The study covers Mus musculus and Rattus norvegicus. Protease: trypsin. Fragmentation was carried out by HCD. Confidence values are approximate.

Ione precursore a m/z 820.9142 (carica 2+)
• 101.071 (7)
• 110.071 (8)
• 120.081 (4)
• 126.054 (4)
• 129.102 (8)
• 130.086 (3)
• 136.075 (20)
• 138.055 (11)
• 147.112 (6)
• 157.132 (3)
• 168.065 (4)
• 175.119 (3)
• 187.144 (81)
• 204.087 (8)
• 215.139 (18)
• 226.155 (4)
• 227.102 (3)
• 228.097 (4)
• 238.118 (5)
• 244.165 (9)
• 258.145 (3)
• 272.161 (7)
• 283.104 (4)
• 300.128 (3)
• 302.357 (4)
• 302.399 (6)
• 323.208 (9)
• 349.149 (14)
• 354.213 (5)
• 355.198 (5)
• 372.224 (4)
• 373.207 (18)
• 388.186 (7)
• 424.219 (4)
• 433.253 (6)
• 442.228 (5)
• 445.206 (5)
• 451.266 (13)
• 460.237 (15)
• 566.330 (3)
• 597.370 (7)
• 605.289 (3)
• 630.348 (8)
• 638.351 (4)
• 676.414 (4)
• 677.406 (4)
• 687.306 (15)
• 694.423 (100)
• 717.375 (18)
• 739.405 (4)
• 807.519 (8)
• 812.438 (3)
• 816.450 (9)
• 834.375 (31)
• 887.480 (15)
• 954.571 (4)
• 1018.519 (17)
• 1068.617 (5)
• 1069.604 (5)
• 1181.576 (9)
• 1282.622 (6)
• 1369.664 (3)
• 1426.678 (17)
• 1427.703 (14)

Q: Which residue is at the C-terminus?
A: It is lysine (K).

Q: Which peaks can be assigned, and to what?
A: 129.102 (y1-H2O); 130.086 (y1-NH3); 136.075 (imm. Y); 147.112 (y1); 187.144 (a2); 215.139 (b2); 227.102 (PE internal); 244.165 (a3); 258.145 (y2-H2O); 272.161 (b3); 355.198 (y3-H2O); 373.207 (y3); 442.228 (b5-H2O); 460.237 (b5); 605.289 (b6-H2O); 630.348 (y6); 717.375 (y7); 816.450 (y8); 887.480 (y9); 1018.519 (y10); 1181.576 (b12); 1282.622 (y12); 1369.664 (y13); 1426.678 (y14); 1427.703 (y14 13C)

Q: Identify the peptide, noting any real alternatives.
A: TIGSTYMAVSGLSPEK
Estimated probability: 0.99

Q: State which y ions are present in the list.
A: y1, y3, y6, y7, y8, y9, y10, y12, y13 and y14.

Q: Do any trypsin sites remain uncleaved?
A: Zero.

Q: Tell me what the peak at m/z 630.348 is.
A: The ion observed at m/z 630.348 is y6. It represents the last 6 residues (GLSPEK), charge 1+.